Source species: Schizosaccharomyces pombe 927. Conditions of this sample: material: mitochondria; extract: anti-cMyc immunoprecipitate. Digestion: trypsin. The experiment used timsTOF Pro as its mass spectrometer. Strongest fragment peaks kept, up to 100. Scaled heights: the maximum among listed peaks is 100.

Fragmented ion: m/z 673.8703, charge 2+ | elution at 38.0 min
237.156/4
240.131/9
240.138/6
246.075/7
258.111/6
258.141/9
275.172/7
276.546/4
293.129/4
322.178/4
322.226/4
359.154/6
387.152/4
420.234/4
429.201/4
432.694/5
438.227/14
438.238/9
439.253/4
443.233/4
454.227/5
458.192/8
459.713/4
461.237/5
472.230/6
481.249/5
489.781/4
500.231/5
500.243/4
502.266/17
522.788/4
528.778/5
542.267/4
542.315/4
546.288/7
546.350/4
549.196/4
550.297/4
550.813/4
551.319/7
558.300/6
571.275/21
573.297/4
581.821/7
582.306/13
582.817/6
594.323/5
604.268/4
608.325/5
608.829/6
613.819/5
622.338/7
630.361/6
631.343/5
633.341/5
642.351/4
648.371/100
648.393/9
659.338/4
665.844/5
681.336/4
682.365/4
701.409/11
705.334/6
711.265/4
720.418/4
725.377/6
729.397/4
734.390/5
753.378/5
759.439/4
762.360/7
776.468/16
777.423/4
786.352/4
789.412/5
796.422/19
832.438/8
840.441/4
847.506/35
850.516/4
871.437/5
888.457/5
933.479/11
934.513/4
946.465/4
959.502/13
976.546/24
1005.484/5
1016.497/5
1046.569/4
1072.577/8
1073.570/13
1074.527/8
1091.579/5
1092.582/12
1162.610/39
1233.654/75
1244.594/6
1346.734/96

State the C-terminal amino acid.
Residue: lysine (K).

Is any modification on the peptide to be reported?
No, none to report.

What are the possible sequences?
IAADEAKPIYQK (confidence 99%)

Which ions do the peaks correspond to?
275.172 [y2], 438.238 [y3], 551.319 [y4], 648.371 [y5], 776.468 [y6], 847.506 [y7], 976.546 [y8], 1091.579 [y9], 546.288 [y9(2+)], 1162.610 [y10], 1233.654 [y11], 500.231 [b5], 571.275 [b6], 796.422 [b8], 1072.577 [b10], 258.141 [y2-NH3], 631.343 [y5-NH3], 759.439 [y6-NH3], 1073.570 [y9-H2O], 573.297 [y10-NH3(2+)], 608.325 [y11-H2O(2+)], 1346.734 [precursor], 258.111 [int AAD], 387.152 [int AADE], 502.266 [int PIYQ], 608.829 [y11-H2O(2+) M+1]

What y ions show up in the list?
y2, y3, y4, y5, y6, y7, y8, y9, y10 and y11.

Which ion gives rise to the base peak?
The m/z 648.371 peak is y5, meaning the last 5 residues (PIYQK), charge 1+.

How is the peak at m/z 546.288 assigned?
The peak at m/z 546.288 is assigned to y9(2+), which represents the last 9 residues (DEAKPIYQK), charge 2+.